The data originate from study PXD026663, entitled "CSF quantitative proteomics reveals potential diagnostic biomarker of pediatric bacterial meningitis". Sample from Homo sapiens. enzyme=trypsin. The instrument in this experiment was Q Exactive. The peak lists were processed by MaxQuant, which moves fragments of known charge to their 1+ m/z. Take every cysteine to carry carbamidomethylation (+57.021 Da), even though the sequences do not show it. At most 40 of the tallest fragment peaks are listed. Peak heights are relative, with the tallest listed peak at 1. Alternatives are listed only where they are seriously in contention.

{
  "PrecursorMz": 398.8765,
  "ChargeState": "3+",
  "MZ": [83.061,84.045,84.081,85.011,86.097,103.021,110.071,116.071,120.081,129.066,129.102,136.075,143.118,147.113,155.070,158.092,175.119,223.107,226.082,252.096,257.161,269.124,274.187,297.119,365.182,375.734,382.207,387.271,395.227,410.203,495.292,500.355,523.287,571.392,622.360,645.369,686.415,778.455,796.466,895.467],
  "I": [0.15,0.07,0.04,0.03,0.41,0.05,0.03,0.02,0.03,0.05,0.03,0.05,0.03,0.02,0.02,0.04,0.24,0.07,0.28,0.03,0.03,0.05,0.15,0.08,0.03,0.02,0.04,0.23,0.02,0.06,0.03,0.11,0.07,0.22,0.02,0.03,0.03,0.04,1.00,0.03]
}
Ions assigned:
147.113	y1
395.227	y3
645.369	y5
895.467	y7
129.102	y1-H2O
116.071	y2-NH3(2+)
84.045	imm. E-H2O
84.081	imm. K-NH3
86.097	imm. L/I
110.071	imm. H
120.081	imm. F
136.075	imm. Y
Leading candidate: EGISYLHFTK, high
Modifications: none; Molecular formula: C56H83N13O16; Bond coverage: 4 of 9; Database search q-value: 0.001; Organism: Homo sapiens; Stretches of unproven order: E1-I3, S4-Y5, L6-H7, F8-T9